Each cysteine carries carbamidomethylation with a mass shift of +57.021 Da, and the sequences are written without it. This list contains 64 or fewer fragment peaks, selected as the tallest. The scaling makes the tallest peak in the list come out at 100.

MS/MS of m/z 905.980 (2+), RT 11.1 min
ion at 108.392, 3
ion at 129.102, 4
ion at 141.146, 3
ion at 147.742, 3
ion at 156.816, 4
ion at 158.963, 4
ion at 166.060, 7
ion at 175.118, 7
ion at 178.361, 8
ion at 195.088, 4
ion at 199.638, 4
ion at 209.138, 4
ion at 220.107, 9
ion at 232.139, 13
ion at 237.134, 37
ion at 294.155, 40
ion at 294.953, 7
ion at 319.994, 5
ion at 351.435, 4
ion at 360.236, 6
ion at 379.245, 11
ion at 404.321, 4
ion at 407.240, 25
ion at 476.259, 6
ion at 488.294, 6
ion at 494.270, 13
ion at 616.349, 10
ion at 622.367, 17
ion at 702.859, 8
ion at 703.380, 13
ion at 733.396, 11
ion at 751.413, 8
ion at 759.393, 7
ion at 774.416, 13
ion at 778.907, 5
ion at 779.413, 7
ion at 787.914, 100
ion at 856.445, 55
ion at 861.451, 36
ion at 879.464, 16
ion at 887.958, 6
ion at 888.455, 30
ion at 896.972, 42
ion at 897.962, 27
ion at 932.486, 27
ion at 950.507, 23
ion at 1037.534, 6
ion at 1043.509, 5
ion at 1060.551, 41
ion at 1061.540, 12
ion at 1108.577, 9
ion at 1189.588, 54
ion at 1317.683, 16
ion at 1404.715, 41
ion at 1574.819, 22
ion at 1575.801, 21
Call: VHGLSKEQASASGAQKGR - confident, 99%
Formula: C74H127N27O26
Theoretical neutral mass: 1809.9446 Da
Matched intensity: 82%
Bond coverage: 16 of 17
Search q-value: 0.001
Species: Homo sapiens
Peptide ends: one end was not made by the enzyme
Order not shown by the fragments: G13-A14
Labelled peaks:
- 787.914: y16++
- 856.445: y17++
- 1189.588: y12+
- 896.972: prec-H2O++
- 1060.551: y11+
- 1404.715: y14+
- 294.155: b3+
- 237.134: b2+
- 861.451: y9+
- 932.486: y10+
- 407.240: b4+
- 950.507: b9+
- 1574.819: y16+
- 622.367: b6+
- 1317.683: y13+
- 879.464: b8+
- 703.380: y7+
- 232.139: y2+
- 494.270: b5+
- 774.416: y8+
- 733.396: b7-H2O+
- 379.245: a4+
- 616.349: y6+
- 1108.577: b11+
- 702.859: y14++
- 751.413: b7+
- 175.118: y1+
- 779.413: y16-NH3++
- 759.393: y15++
- 476.259: b5-H2O+
- 360.236: y3+
- 1037.534: b10+
- 488.294: y4+
- 778.907: y16-H2O++
- 1043.509: y11-NH3+
- 209.138: a2+
- 195.088: internal HG

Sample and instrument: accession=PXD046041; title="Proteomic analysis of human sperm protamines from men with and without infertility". Material from Homo sapiens was analysed. Experimental condition: material: sperm; extract: acid-extracted protamines, gel bands of protamine 1 and 2. Proteolysis was carried out with chymotrypsin. Source instrument: Orbitrap Fusion Lumos.